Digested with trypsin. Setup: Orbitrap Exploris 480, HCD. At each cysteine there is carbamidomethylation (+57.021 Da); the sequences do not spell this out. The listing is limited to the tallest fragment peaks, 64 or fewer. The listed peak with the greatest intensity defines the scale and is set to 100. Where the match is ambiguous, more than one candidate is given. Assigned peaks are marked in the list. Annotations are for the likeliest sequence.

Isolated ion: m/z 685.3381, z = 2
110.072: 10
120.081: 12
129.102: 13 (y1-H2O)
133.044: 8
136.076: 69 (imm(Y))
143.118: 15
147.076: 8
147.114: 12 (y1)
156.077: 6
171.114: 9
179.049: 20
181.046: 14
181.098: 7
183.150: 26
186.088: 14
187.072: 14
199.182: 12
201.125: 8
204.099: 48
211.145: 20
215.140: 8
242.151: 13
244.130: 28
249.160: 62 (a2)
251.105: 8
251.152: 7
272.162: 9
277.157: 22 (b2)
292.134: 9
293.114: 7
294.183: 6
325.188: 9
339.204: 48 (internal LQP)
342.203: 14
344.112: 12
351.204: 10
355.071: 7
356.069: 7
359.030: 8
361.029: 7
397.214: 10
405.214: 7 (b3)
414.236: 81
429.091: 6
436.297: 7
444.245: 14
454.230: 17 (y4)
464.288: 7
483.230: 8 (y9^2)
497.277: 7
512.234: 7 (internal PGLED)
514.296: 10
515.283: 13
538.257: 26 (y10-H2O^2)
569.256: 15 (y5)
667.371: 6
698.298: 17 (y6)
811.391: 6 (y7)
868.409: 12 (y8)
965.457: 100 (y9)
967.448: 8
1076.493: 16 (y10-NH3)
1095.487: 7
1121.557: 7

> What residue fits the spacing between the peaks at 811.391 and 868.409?
A difference of 57.018 is observed; it matches glycine (G), residue mass 57.021.

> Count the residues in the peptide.
12 residues in total.

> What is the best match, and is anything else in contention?
YLQPGLEDSGYK
Confidence: firm, 99%

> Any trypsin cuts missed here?
No site was missed.

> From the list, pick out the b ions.
b2 and b3.